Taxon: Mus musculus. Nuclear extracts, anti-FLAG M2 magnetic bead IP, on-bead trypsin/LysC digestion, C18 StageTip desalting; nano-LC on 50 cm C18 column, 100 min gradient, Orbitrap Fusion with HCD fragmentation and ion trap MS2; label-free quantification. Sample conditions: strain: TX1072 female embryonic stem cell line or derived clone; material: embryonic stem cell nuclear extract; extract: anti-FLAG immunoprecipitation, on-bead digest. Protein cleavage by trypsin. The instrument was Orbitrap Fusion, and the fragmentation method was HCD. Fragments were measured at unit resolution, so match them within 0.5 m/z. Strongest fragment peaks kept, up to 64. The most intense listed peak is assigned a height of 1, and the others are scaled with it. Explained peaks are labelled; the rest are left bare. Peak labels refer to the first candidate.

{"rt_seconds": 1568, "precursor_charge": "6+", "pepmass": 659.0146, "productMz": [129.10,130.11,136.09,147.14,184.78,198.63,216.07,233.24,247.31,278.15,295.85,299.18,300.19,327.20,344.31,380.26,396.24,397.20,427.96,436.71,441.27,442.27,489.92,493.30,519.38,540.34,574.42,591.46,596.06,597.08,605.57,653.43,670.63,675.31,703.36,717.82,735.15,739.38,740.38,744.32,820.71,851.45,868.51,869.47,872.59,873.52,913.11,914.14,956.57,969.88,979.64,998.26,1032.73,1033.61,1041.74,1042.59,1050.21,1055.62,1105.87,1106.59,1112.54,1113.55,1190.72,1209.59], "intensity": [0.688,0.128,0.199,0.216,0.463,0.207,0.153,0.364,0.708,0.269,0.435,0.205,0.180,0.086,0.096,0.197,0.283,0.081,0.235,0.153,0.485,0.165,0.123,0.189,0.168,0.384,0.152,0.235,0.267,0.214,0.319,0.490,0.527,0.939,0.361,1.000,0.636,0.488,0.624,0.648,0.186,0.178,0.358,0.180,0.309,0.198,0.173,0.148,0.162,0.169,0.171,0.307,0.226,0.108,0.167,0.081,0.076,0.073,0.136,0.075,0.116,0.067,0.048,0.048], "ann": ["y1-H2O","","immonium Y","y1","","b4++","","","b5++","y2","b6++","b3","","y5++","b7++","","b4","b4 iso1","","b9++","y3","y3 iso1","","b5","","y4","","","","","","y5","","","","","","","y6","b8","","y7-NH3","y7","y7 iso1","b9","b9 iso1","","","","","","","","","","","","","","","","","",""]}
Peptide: ARAPPPPGKPAAQNVHSEQKLPHDATLGSQQSLVYMK (90%)
Calculated mass: 3948.0428 Da
Matched intensity: 45%
Cleavages seen: 14 of 36
Species: Mus musculus
Precursor neutral mass: 3948.044 Da
Order taken from the database: A1-A3, P10-Q30